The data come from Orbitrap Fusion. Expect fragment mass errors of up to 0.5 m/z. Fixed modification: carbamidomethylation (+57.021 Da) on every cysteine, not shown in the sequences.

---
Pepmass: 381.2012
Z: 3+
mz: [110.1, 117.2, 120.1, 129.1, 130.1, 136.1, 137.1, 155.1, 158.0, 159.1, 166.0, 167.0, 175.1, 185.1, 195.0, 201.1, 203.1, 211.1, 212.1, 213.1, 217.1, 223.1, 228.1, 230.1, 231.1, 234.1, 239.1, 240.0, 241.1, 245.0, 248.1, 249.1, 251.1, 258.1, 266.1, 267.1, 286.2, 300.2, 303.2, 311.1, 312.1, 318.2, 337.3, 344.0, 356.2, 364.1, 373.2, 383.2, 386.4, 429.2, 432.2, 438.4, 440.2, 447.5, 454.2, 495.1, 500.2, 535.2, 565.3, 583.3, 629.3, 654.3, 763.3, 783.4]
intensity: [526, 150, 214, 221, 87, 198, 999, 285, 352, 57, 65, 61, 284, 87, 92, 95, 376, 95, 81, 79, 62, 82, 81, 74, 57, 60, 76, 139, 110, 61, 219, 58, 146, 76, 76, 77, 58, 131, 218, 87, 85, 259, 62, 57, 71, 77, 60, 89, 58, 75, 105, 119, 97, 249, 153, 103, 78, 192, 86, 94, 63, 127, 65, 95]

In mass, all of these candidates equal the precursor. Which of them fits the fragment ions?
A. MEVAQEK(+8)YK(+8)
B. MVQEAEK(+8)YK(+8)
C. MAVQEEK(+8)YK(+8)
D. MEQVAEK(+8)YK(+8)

B fits best.

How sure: 0.99
Matched peaks:
y1-18 137.1
a2 203.1
y1 155.1
y2 318.2
immonium Y 136.1
y3 454.2
y2-18 300.2
y5 654.3
y6 783.4
y4 583.3